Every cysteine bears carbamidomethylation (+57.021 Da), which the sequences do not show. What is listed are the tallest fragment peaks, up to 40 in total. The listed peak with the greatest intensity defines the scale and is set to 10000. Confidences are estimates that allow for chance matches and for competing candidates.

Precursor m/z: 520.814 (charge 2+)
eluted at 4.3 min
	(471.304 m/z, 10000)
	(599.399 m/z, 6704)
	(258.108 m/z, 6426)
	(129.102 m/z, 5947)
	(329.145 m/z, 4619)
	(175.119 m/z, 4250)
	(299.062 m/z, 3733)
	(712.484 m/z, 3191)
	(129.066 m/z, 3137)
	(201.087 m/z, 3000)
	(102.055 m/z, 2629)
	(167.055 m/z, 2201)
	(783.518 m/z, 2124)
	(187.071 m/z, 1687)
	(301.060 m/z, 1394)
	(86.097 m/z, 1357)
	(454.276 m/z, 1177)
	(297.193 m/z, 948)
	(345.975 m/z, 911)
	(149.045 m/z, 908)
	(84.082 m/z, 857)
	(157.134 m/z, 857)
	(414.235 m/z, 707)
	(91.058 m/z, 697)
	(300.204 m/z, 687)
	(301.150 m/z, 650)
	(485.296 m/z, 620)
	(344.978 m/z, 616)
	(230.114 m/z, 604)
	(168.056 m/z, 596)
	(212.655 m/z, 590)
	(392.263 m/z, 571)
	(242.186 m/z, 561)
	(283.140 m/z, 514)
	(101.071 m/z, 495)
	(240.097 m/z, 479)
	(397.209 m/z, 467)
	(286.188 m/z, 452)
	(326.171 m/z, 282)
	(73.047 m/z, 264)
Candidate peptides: {"AGEAIKPAKR": "99%"}
PTMs: none
Monoisotopic mass: 1039.6138 Da
Backbone bonds with an ion: 7 of 9
Measured neutral mass: 1039.613 Da
Order taken from the database: P7-K9
Peaks accounted for:
y1	175.119
y4	471.304
y5	599.399
y5++	300.204
y6	712.484
y7	783.518
y7++	392.263
y9++	485.296
b2	129.066
b3	258.108
b4	329.145
y2-NH3	286.188
y4-NH3	454.276
b3-H2O	240.097
a2	101.071
a3	230.114
a4	301.150
internal GE	187.071
internal EA	201.087
internal IK	242.186
internal KPA	297.193
imm. K-NH3	84.082
imm. L/I	86.097
imm. E	102.055

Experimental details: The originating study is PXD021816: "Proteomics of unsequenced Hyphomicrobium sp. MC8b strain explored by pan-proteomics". The biological material was derived from Hyphomicrobium sp. MC8b. Conditions of this sample: strain: MC8b; material: cells; medium: mineral minimal medium; time: exponential phase; genome: PRJEB40967. The protein sample was treated with trypsin for digestion. Spectrometer: Q Exactive HF.